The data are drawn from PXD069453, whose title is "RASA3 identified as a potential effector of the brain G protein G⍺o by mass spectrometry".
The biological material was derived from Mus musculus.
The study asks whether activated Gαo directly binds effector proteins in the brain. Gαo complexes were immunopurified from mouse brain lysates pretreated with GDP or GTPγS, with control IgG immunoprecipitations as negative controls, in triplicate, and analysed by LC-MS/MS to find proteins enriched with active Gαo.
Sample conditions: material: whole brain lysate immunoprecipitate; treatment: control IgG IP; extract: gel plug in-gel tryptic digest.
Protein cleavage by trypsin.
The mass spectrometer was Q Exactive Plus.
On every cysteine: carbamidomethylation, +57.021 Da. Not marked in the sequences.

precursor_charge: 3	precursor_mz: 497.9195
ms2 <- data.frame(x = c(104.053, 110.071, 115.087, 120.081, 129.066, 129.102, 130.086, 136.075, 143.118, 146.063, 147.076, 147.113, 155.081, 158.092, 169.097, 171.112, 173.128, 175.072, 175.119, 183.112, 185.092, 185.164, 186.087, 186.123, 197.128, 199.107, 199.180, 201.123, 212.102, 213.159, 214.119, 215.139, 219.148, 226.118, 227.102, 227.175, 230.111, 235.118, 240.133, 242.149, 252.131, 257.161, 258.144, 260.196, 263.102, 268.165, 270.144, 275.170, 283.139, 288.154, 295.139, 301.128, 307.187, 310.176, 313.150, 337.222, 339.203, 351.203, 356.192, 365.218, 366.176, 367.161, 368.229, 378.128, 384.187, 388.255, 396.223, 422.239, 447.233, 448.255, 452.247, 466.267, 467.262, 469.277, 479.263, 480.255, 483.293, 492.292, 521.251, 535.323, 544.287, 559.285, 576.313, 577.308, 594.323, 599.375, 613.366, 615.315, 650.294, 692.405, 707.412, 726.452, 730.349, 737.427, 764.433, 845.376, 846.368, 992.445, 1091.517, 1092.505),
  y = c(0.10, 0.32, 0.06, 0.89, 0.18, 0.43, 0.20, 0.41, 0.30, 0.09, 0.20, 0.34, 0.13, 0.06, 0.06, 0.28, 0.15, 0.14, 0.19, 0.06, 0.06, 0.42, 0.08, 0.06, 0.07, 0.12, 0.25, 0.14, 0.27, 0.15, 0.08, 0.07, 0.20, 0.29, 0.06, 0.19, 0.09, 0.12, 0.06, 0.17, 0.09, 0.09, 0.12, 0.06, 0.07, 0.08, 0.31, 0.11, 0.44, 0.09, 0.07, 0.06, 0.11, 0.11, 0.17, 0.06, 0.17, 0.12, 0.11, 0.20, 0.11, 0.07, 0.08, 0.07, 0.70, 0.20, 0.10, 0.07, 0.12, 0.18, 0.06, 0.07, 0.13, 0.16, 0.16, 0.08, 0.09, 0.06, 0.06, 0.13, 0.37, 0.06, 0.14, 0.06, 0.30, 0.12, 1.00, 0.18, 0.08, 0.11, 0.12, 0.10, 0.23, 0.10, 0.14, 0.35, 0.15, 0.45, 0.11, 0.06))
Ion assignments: 147.113 is y1 +K | 310.176 is y2 +Y | 447.233 is y3 +H | 544.287 is y4 +P | 730.349 is y6 +DA | 845.376 is y7 +D | 992.445 is y8 +F | 1091.517 is y9 +V | 175.072 is b2 +SS | 288.154 is b3 +I | 129.102 is y1-H2O | 130.086 is y1-NH3 | 270.144 is b3-H2O | 147.076 is a2 | 378.128 is internal-FDD | 110.071 is immonium H | 120.081 is immonium F | 136.075 is immonium Y
Ranked matches:
  SSILVFDDAPHYK: almost certain
Chemical formula: C69H102N16O21; Theoretical neutral mass: 1490.7405 Da; Precursor error: -2.6 ppm; Explained intensity: 30%; Bond coverage: 10 of 12; Organism: Mus musculus; Measured neutral mass: 1490.737 Da